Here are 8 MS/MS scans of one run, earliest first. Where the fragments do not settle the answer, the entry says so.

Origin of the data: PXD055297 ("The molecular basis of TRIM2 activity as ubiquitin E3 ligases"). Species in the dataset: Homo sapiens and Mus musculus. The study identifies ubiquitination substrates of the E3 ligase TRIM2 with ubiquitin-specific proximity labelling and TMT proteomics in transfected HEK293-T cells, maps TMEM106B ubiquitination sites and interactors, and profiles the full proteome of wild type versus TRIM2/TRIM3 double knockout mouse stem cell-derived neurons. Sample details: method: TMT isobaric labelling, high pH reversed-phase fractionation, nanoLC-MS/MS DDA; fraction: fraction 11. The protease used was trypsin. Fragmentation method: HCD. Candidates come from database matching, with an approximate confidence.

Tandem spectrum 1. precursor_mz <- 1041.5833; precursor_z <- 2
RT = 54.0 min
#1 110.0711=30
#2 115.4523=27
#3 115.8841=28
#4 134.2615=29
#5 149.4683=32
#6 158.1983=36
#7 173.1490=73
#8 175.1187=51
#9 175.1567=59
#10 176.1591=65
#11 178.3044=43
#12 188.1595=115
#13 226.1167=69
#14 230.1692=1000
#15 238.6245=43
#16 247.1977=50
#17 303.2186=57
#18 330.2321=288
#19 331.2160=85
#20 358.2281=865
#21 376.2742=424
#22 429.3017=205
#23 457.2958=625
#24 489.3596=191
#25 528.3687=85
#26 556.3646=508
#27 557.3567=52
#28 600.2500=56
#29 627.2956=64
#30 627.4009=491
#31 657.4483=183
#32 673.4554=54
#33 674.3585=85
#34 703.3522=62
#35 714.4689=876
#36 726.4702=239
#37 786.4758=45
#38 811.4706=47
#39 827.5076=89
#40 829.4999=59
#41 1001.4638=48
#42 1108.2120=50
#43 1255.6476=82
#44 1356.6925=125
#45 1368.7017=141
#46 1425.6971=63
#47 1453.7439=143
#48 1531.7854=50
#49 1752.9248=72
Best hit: (+229.16)-QVVAVTGD(-18.01)GTNDGPALK(+229.16) (prob. 0.55); else (+229.16)-QVVAVTGDGT(-18.01)NDGPALK(+229.16) (prob. 0.25); else anything else (prob. 0.20)
Positional isomers that this scan does not fully resolve.
Observed mass: 2081.152 Da
Fragment assignments under the best match: y(1) +K(+229.16) (376.2742), y(2) +L (489.3596), y(4) +PA (657.4483), y(5) +G (714.4689), y(6) +D (829.4999), y(11) (1255.6476), y(12) +T (1356.6925), b(1) +(+229.16)-Q (358.2281), b(2) +V (457.2958), b(3) +V (556.3646), b(4) +A (627.4009), b(5) +V (726.4702), b(12) (1368.7017), a(1) (330.2321), a(2) (429.3017), a(3) (528.3687), int(GPA) (226.1167), tag ion (230.1692)

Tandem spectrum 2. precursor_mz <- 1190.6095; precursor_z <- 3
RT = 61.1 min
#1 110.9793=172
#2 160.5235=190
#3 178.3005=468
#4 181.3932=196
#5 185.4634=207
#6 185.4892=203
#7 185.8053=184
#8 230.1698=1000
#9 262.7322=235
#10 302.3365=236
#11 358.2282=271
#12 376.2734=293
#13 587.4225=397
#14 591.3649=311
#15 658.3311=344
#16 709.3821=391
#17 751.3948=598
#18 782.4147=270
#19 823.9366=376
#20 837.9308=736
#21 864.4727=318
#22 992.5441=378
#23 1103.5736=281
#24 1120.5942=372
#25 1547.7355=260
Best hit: (+229.16)-K(+229.16)SEPETTGEEQPSFSEVQQQLC(+57.02)NTK(+229.16) isolated at M+1 (prob. 0.90)
PTMs: a TMT 6/10/11-plex tag on the N-terminus, a TMT 6/10/11-plex tag on K1, carbamidomethylation on C22 and a TMT 6/10/11-plex tag on K25
Matched intensity: 62%
Bonds covered: 10 of 24
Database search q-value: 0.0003
Protein match: Golgb1 protein (Golgb1, B2RWW2)
Observed mass: 3568.807 Da (M+1 peak)
Fragment assignments: y(1) +K(+229.16) (376.2734), y(3) +NT (591.3649), y(4) +C(+57.02) (751.3948), y(5) +L (864.4727), y(6) +Q (992.5441), y(7) +Q (1120.5942), y(11)++ (782.4147), b(1) +(+229.16)-K(+229.16) (587.4225), b(9)++ (709.3821), b(11)++ +EQ (837.9308), y(7)-NH3 (1103.5736), tag ion (230.1698)

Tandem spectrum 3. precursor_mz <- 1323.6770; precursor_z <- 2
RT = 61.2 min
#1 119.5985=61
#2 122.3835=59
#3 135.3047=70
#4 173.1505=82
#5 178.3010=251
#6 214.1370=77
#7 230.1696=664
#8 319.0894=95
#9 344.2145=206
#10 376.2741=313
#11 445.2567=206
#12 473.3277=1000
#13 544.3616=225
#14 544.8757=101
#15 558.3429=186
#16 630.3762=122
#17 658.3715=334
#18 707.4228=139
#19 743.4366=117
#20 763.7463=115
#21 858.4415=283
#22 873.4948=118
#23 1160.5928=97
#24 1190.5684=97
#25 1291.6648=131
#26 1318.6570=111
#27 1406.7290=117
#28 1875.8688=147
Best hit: (+229.16)-NTIGQDSQSM(+15.99)YLEVQYAPK(+229.16) (prob. 0.99)
PTMs: a TMT 6/10/11-plex tag on the N-terminus, oxidation on M10 and a TMT 6/10/11-plex tag on K19
Matched intensity: 62%
Bonds covered: 10 of 18
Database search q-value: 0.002
Observed mass: 2645.339 Da
Fragment assignments: y(1) +K(+229.16) (376.2741), y(2) +P (473.3277), y(3) +A (544.3616), y(4) +Y (707.4228), b(1) +(+229.16)-N (344.2145), b(2) +T (445.2567), b(3) +I (558.3429), b(5) +GQ (743.4366), b(6) +D (858.4415), b(9) +SQS (1160.5928), tag ion (230.1696)

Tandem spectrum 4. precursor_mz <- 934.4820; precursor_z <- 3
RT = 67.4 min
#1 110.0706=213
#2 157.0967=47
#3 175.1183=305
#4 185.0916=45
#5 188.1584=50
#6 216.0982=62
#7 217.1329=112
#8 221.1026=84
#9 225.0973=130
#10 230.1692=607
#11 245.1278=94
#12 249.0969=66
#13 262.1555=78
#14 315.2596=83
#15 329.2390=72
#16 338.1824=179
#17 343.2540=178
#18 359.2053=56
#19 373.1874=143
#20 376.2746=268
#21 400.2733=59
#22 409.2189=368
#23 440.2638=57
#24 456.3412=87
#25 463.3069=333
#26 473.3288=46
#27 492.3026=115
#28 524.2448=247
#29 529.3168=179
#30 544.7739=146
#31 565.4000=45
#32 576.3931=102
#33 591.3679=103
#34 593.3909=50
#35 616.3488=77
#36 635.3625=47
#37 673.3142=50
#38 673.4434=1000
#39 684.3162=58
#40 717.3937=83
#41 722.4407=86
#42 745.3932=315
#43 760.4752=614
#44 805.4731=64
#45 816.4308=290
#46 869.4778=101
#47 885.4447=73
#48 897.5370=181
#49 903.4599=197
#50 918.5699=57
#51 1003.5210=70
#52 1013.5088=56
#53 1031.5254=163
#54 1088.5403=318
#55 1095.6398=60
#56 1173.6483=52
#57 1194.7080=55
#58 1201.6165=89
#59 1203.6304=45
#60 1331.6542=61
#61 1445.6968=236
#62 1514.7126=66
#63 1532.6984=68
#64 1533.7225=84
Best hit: (+229.16)-LGESEASQGIEDSPFQHSPLSK(+229.16) (prob. 0.99)
PTMs: a TMT 6/10/11-plex tag on the N-terminus and a TMT 6/10/11-plex tag on K22
Matched intensity: 69%
Bonds covered: 18 of 21
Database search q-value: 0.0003
Protein match: Germinal-center associated nuclear protein (Mcm3ap, Q9WUU9)
Observed mass: 2800.424 Da
Fragment assignments: y(1) +K(+229.16) (376.2746), y(2) +S (463.3069), y(3) +L (576.3931), y(4) +P (673.4434), y(5) +S (760.4752), y(6) +H (897.5370), y(9)++ +PFQ (635.3625), b(1) +(+229.16)-L (343.2540), b(2) +G (400.2733), b(3) +E (529.3168), b(4) +S (616.3488), b(5) +E (745.3932), b(6) +A (816.4308), b(7) +S (903.4599), b(8) +Q (1031.5254), b(9) +G (1088.5403), b(10) +I (1201.6165), b(12) +ED (1445.6968), y(6)-H2O++ (440.2638), b(7)-H2O (885.4447), b(8)-H2O (1013.5088), b(13)-H2O (1514.7126), a(1) (315.2596), a(5) (717.3937), a(8) (1003.5210), int(SP-CO) (157.0967), int(SP) (185.0916), int(SQ) (216.0982), int(PF-CO) (217.1329), int(HS) (225.0973), int(PF) (245.1278), int(PFQ) (373.1874), H immonium (110.0706), tag ion (230.1692)

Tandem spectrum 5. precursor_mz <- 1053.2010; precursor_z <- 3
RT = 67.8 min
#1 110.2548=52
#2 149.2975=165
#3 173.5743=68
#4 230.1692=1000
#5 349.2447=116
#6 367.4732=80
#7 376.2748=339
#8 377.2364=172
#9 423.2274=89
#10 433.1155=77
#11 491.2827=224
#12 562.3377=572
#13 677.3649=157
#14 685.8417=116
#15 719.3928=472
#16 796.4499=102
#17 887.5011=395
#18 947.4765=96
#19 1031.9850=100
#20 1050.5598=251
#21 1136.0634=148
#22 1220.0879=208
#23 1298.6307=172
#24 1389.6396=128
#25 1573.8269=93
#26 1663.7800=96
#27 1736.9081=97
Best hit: (+229.16)-FNIDGNNERPTPPPN(+0.98)VDYPLDGEK(+229.16) (prob. 0.40); else (+229.16)-FNIDGNN(+0.98)ERPTPPPNVDYPLDGEK(+229.16) (prob. 0.20); else (+229.16)-FNIDGN(+0.98)NERPTPPPNVDYPLDGEK(+229.16) (prob. 0.20); else anything else (prob. 0.20)
Positional isomers that this scan does not fully resolve.
Protein match: Actin-related protein 10 (Actr10, Q9QZB7)
Observed mass: 3156.581 Da
Fragment assignments under the best match: y(1) +K(+229.16) (376.2748), y(3) +GE (562.3377), y(4) +D (677.3649), y(6) +PL (887.5011), y(7) +Y (1050.5598), y(20)++ (1220.0879), b(1) +(+229.16)-F (377.2364), b(2) +N (491.2827), b(4) +ID (719.3928), b(15)++ (947.4765), b(18)++ +VDY (1136.0634), b(21)++ +PLD (1298.6307), a(1) (349.2447), tag ion (230.1692)

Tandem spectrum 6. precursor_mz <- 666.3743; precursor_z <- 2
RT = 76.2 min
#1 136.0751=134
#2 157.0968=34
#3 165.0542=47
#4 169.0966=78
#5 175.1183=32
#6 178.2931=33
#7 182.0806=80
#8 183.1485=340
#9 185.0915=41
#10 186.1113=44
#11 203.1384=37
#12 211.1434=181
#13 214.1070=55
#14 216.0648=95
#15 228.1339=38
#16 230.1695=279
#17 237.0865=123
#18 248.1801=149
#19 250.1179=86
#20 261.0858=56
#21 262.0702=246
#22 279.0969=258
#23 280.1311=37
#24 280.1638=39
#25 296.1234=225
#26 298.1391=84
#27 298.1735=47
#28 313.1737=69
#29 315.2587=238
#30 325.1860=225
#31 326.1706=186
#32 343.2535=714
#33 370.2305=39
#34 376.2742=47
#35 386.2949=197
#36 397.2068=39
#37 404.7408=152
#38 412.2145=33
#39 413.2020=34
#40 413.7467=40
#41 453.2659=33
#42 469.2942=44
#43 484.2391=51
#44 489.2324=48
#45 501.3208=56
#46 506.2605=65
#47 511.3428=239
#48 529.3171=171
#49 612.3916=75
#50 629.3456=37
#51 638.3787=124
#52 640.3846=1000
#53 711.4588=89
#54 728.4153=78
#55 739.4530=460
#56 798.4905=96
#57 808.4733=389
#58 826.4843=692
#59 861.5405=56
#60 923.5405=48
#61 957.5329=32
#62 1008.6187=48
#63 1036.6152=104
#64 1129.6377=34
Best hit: (+229.16)-LPAEVSPINY (prob. 0.99)
PTMs: a TMT 6/10/11-plex tag on the N-terminus
Matched intensity: 72%
Bonds covered: 8 of 9
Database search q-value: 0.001
Protein match: Puromycin-sensitive aminopeptidase (Npepps, Q11011)
Observed mass: 1330.734 Da
Fragment assignments: y(1) +Y (182.0806), y(2) +N (296.1234), y(4) +PI (506.2605), b(1) +(+229.16)-L (343.2535), b(3) +PA (511.3428), b(4) +E (640.3846), b(5) +V (739.4530), b(6) +S (826.4843), b(7) +P (923.5405), b(8) +I (1036.6152), y(2)-NH3 (279.0969), y(4)-NH3 (489.2324), b(6)-H2O (808.4733), a(1) (315.2587), a(4) (612.3916), a(5) (711.4588), a(6) (798.4905), int(SP-CO) (157.0968), int(PA) (169.0966), int(PI-CO) (183.1485), int(SP) (185.0915), int(PI) (211.1434), int(IN) (228.1339), int(SPI-H2O) (280.1638), int(PAE) (298.1391), int(SPI) (298.1735), int(PIN) (325.1860), int(PAEV) (397.2068), int(SPIN) (412.2145), int(EVSP) (413.2020), int(PAEVS) (484.2391), Y immonium (136.0751), tag ion (230.1695)

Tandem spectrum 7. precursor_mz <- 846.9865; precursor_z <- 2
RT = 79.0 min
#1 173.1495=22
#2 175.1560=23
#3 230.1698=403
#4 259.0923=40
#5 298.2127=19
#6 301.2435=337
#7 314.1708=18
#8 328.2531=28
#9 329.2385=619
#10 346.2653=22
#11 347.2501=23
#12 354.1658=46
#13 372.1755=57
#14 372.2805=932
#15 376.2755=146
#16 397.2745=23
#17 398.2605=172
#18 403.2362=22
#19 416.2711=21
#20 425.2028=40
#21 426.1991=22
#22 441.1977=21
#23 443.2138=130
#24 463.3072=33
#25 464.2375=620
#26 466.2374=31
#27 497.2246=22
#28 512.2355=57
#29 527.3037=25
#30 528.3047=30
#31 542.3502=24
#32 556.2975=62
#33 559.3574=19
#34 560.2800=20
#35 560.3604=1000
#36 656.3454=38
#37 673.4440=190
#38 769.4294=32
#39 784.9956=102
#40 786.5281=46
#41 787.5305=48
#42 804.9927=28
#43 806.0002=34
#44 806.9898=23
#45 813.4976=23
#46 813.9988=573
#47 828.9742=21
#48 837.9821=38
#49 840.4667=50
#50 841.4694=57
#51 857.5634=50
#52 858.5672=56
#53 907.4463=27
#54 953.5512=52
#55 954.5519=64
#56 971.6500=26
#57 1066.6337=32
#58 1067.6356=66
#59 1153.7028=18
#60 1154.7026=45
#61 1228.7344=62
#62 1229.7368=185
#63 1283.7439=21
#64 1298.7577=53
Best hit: (+229.16)-LDSVDM(+15.99)LLPSK(+229.16) isolated at M+1 (prob. 0.99)
PTMs: a TMT 6/10/11-plex tag on the N-terminus, oxidation on M6 and a TMT 6/10/11-plex tag on K11
Matched intensity: 27%
Bonds covered: 5 of 10
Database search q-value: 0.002
Observed mass: 1691.958 Da (M+1 peak)
Fragment assignments: y(1) +K(+229.16) (376.2755), y(2) +S (463.3072), y(3) +P (560.3604), y(4) +L (673.4440), y(5) +L (786.5281), y(3)-H2O (542.3502), b(3)-H2O (527.3037), tag ion (230.1698), b(3)-H2O isotope (528.3047), y(5) isotope (787.5305)

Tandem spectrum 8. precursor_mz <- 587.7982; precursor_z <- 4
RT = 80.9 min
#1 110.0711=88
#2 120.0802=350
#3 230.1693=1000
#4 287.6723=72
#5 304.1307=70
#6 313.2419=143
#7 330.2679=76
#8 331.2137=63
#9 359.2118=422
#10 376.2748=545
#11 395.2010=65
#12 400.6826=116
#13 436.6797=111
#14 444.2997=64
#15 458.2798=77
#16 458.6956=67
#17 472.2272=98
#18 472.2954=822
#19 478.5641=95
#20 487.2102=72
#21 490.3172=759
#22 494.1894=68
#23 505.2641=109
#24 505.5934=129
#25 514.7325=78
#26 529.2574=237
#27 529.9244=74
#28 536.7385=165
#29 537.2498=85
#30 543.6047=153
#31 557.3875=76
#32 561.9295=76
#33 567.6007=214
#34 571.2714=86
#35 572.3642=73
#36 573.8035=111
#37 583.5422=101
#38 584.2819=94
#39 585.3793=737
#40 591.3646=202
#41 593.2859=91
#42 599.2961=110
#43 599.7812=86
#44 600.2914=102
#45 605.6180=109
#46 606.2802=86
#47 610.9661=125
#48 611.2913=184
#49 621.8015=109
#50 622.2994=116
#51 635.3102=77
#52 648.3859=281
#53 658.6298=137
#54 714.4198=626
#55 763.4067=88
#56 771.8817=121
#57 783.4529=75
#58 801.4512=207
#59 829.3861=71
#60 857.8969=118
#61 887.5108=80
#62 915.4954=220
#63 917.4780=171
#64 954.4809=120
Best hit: (+229.16)-ELLESNFTLVGDDGTNK(+229.16), carrying a calcium ion in place of two protons (+37.947 Da) at an undetermined site (prob. 0.90)
Observed mass: 2347.164 Da
Fragment assignments: y(1) +K(+229.16) (376.2748), y(2) +N (490.3172), y(3) +T (591.3646), y(4) +G (648.3859), y(5) +D (763.4067), y(6)++ +D(+37.95) (458.6956), y(7)++ +G (487.2102), y(8)++ +V (536.7385), y(9)++ +L (593.2859), b(1) +(+229.16)-E (359.2118), b(2) +L (472.2954), b(3) +L (585.3793), b(4) +E (714.4198), b(5) +S (801.4512), b(6) +N (915.4954), y(3)-NH3++ (287.6723), y(9)-H2O++ (584.2819), a(1) (331.2137), a(2) (444.2997), a(3) (557.3875), precursor-NH3++++ (583.5422), F immonium (120.0802), tag ion (230.1693)